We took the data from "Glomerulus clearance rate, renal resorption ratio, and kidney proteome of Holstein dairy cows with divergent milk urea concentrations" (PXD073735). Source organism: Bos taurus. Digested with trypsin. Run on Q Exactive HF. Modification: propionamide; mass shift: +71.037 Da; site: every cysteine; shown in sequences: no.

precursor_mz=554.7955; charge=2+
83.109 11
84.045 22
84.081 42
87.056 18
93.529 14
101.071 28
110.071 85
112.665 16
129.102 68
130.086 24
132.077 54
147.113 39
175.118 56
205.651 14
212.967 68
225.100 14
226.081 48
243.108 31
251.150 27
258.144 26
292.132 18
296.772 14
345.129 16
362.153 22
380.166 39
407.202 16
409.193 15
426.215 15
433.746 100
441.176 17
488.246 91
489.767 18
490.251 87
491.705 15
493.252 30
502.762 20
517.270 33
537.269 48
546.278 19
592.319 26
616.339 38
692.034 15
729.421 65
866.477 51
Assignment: NQHLVNQQK
Probability: 0.99
Formula: C46H77N17O15; Monoisotopic mass: 1107.5785 Da; Share of listed intensity explained: 58%; Source protein: Nucleoprotein TPR (TPR, A0AAA9T4R9); Protein positions: 1413-1421; Taxon: Bos taurus
Assignments: 147.113 is y1, 517.270 is y4, 616.339 is y5, 729.421 is y6, 866.477 is y7, 433.746 is y7^2, 243.108 is b2, 380.166 is b3, 493.252 is b4, 592.319 is b5, 129.102 is y1-18, 130.086 is y1-17, 258.144 is y2-17, 225.100 is b2-18, 226.081 is b2-17, 362.153 is b3-18, 87.056 is a1, 546.278 is p-17^2, 251.150 is HL internal, 84.045 is imm. Q-17, 84.081 is imm. K-17, 101.071 is imm. Q, 110.071 is imm. H